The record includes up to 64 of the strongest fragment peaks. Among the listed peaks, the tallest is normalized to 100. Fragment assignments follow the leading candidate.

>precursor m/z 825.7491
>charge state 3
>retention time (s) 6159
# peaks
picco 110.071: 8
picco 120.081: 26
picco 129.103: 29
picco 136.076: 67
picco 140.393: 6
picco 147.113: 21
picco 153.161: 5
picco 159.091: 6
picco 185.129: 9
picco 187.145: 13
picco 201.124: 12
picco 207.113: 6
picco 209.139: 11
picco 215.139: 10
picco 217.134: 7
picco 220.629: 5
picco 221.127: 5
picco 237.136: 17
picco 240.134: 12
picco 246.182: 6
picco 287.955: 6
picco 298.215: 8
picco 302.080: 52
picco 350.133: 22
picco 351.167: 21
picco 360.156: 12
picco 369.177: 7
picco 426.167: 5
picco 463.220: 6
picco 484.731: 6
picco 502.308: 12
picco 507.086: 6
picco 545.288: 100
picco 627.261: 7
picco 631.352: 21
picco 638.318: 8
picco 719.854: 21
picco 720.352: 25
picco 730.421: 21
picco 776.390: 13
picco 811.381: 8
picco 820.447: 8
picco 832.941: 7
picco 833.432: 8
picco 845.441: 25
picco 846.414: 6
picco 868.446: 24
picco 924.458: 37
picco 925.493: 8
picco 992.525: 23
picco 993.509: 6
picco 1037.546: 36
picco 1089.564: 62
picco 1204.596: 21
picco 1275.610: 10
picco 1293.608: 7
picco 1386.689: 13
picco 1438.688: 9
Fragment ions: y1 = 147.11; y4 = 502.31; y5 = 631.35; y6 = 730.42; y7 = 845.44; y8 = 992.53; y9 = 1089.56; y9++ = 545.29; y10 = 1204.60; y11 = 1275.61; y11++ = 638.32; y12 = 1438.69; y12++ = 719.85; y13++ = 776.39; y14++ = 832.94; y15++ = 868.45; b2 = 240.13; b3 = 369.18; b5 = 627.26; b7 = 811.38; b8 = 924.46; b9 = 1037.55; b12 = 1386.69; y1-H2O = 129.10; b3-H2O = 351.17; LA internal = 185.13; LAL internal = 298.22; YAD internal = 350.13; DPF internal = 360.16; LYAD internal = 463.22; imm(F) = 120.08; imm(Y) = 136.08; y12++ isotope = 720.35
Top candidate: [Gln->pyro-Glu]-QKEEELALLYADPFDVEAQRK - 99%
PTMs: cyclisation to pyroglutamate on the N-terminus
Chemical formula: C111H171N27O37
Theoretical neutral mass: 2474.2329 Da
Error: -3.0 ppm
Intensity explained: 76%
Backbone bonds with an ion: 16 of 20
Neutral mass: 2474.225 Da

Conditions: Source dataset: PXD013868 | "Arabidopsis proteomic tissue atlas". The specimen is from Arabidopsis thaliana. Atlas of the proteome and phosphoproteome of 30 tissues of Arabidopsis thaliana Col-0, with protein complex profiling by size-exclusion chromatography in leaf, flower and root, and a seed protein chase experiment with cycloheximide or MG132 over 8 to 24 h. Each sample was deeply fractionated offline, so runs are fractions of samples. enzyme=trypsin. Acquisition details: instrument Q Exactive HF, fragmentation HCD.